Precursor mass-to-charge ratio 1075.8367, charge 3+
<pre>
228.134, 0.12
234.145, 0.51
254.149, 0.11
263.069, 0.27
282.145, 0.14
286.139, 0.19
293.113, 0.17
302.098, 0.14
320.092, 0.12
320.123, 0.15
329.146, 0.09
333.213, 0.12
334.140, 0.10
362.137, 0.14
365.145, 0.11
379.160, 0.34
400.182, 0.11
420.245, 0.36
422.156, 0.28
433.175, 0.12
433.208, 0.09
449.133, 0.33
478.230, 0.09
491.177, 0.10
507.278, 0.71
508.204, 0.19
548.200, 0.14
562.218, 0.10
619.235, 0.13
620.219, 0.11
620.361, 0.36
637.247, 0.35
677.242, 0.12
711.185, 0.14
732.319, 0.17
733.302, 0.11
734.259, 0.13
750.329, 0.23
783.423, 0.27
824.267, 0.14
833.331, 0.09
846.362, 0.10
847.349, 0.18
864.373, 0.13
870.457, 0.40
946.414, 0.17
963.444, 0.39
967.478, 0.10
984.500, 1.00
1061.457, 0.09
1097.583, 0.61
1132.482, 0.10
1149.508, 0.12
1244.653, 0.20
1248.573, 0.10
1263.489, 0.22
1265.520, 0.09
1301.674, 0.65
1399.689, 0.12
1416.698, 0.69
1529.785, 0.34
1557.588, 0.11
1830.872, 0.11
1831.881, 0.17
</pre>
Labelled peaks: int. IN 228.134 | y2 234.145 | int. M(ox)D 263.069 | int. VDA 286.139 | int. YE 293.113 | int. DGE 302.098 | int. M(ox)DG 320.092 | int. DGF 320.123 | int. NVD 329.146 | y3 333.213 | b3-NH3 362.137 | int. NSY 365.145 | b3 379.160 | int. NVDA 400.182 | y4 420.245 | int. YEE 422.156 | int. DAVM(ox) 433.175 | int. LDGF 433.208 | int. M(ox)DGE 449.133 | int. INSY 478.230 | b4-NH3 491.177 | y5 507.278 | b4 508.204 | b5-H2O 619.235 | b5-NH3 620.219 | y6 620.361 | b5 637.247 | b6-H2O 732.319 | b6-NH3 733.302 | b6 750.329 | y7 783.423 | b7-H2O 846.362 | b7-NH3 847.349 | b7 864.373 | y8 870.457 | b8-NH3 946.414 | b8 963.444 | y9-NH3 967.478 | y9 984.500 | y10 1097.583 | b10-NH3 1132.482 | b10 1149.508 | y11 1244.653 | b11 1248.573 | y12 1301.674 | y13 1416.698 | y14 1529.785 | y17 1830.872 | y17+i 1831.881
Top hit: TNYEEINVDAVM(ox)DGELDGFINSYLSSVSK - 99%
Mods: oxidation on M12
Cleavages seen: 22 of 28
Species: Acetivibrio thermocellus
Neutral mass: 3224.488 Da
Order not fixed by the main ion series: T1-Y3, D9-A10, D13-E15, S28-K29

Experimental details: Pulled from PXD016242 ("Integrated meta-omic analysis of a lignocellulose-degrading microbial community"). Recorded for this sample: organism: SEM1b microbial consortium (Ruminiclostridium thermocellum, Coprothermobacter proteolyticus, Methanothermobacter thermautotrophicus and others); material: cells from culture; medium: spruce cellulose medium; time: 23 h. Peptides were produced with trypsin as the protease. The measurements used Q Exactive as the mass spectrometer and HCD for fragmentation.